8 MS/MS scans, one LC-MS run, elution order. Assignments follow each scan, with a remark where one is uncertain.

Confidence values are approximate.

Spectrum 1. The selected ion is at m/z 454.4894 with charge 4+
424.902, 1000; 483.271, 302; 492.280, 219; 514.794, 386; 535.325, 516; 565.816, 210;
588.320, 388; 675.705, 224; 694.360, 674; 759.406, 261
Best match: INAEDPFK(cam)GFRPGPGR 35%; else none of these 65%
Interpreted peaks: {"483.271": "y5", "514.794": "y9(2+)", "588.320": "y10(2+)", "424.902": "y11(3+)", "694.360": "y12(2+)"}

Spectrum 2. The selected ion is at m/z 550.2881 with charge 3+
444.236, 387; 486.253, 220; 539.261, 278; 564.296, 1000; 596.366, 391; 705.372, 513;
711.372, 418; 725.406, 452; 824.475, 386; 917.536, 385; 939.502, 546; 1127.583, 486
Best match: NLFFSTDVEK(cam)HVR 50%; else NLFFSTDVEKH(cam)VR 20%; else none of these 30%
Interpreted peaks (best match): {"596.366": "y4", "725.406": "y5", "824.475": "y6", "939.502": "y7", "1127.583": "y9", "564.296": "y9(2+)"}

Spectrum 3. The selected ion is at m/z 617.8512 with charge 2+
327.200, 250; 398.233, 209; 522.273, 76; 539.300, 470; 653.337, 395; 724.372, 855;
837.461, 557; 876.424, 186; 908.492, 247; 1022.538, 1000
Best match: VINALANPID(-h2o)GR 85%; else none of these 15%
Interpreted peaks: {"539.300": "y5", "653.337": "y6", "724.372": "y7", "837.461": "y8", "908.492": "y9", "1022.538": "y10", "327.200": "b3", "398.233": "b4", "522.273": "y5-17"}

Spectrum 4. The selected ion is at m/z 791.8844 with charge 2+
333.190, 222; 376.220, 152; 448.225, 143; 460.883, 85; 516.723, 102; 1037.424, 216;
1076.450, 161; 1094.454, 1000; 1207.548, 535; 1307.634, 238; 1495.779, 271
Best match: LYVLGTNC(cam)VDN(deam)GTR 85%; else none of these 15%
Interpreted peaks: {"333.190": "y3", "1037.424": "y9", "1094.454": "y10", "1207.548": "y11", "376.220": "b3", "1076.450": "y10-18"}

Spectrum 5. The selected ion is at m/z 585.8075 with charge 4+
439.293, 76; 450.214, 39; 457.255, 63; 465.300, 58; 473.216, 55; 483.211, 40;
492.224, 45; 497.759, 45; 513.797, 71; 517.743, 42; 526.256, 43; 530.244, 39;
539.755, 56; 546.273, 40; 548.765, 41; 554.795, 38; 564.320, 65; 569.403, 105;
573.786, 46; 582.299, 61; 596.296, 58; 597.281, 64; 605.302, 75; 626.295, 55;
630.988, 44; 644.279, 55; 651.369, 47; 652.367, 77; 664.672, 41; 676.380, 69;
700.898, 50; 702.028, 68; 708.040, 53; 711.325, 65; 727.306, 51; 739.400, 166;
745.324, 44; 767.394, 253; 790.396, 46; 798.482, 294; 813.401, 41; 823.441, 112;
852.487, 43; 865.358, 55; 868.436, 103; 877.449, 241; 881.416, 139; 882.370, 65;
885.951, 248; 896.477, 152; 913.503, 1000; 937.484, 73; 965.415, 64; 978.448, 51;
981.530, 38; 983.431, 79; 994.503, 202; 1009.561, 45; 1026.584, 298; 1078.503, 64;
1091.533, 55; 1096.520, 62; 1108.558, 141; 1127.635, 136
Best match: none found

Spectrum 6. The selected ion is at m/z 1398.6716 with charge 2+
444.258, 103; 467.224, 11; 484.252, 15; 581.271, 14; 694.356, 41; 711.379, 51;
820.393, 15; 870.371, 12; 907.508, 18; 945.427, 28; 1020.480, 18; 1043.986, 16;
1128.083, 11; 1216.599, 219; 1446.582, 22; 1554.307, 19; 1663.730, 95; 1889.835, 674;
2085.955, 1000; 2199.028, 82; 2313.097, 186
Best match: none found

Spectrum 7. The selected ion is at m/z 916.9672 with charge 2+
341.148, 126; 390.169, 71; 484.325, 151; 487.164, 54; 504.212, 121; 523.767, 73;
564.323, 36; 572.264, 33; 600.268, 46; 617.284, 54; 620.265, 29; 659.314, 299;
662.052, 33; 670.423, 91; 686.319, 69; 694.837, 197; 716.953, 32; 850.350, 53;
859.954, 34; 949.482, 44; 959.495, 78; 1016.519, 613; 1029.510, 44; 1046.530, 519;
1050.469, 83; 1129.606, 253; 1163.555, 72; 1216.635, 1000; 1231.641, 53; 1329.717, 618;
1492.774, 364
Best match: no reliable match

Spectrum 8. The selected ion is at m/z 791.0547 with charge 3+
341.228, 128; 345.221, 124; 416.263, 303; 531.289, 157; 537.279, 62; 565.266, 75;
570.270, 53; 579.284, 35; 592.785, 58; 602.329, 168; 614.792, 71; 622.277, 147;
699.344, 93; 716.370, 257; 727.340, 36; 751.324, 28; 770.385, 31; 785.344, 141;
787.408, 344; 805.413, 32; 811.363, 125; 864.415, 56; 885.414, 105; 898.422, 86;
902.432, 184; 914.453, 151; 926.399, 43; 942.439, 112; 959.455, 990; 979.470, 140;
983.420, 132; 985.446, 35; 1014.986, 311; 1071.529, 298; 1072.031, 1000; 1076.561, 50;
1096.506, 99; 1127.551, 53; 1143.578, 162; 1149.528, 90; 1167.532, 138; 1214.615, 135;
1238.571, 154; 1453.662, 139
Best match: VQLAETYLSQAALGDANADAIGR plus an aluminium ion in place of three protons (+23.958 Da), site not determined 90%
Interpreted peaks: {"345.221": "y3", "416.263": "y4", "531.289": "y5", "602.329": "y6", "716.370": "y7", "787.408": "y8", "926.399": "y9", "983.420": "y10", "1096.506": "y11", "1167.532": "y12", "1238.571": "y13", "1453.662": "y15", "727.340": "y15(2+)", "805.413": "b7", "699.344": "y7-17", "770.385": "y8-17", "1149.528": "y12-18", "1127.551": "y22-18(2+)"}

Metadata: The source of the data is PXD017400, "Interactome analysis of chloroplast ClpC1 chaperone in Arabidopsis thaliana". The sample material stems from Arabidopsis thaliana. Conditions of this sample: material: rosette leaf, StrepTactin affinity eluate. Proteins were cut into peptides with trypsin. The spectra were recorded on Q Exactive.